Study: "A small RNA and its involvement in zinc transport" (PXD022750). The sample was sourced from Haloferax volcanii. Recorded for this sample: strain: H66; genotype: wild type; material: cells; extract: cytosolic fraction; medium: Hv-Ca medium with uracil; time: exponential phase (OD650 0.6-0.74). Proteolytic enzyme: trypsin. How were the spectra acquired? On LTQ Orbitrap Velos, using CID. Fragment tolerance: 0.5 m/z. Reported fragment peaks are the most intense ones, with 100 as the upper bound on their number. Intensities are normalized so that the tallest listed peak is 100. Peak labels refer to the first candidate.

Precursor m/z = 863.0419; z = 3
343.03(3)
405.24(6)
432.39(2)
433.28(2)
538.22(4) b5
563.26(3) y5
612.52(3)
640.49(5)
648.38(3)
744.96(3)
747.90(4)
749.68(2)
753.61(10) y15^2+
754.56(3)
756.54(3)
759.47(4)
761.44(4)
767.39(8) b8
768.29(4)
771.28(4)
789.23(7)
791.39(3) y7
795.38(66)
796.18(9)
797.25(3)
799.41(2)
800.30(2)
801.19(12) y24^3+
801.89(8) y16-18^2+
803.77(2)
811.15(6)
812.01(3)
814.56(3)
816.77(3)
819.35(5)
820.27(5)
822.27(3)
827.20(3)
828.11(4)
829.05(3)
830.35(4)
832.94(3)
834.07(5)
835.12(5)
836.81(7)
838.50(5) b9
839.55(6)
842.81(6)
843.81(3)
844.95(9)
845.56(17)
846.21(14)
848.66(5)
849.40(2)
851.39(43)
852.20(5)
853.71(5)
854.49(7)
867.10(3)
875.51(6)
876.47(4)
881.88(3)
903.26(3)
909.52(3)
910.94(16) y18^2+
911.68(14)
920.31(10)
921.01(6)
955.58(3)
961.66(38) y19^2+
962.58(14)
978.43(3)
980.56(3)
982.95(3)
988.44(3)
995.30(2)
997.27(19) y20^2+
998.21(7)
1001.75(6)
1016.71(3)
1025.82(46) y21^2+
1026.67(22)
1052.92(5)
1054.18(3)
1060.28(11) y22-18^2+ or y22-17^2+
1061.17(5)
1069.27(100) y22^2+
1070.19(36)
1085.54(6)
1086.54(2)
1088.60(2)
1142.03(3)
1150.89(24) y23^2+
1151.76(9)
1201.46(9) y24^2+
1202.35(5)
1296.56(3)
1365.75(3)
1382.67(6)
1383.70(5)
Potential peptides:
1. ADTYSGATAEDGDHGSGGFIDDTSLK: confident, 99%
Formula: C107H159N29O46
Source protein: Amino acid ABC transporter permease (JK351_13410, A0A8T5D0A8)
Species: Haloferax volcanii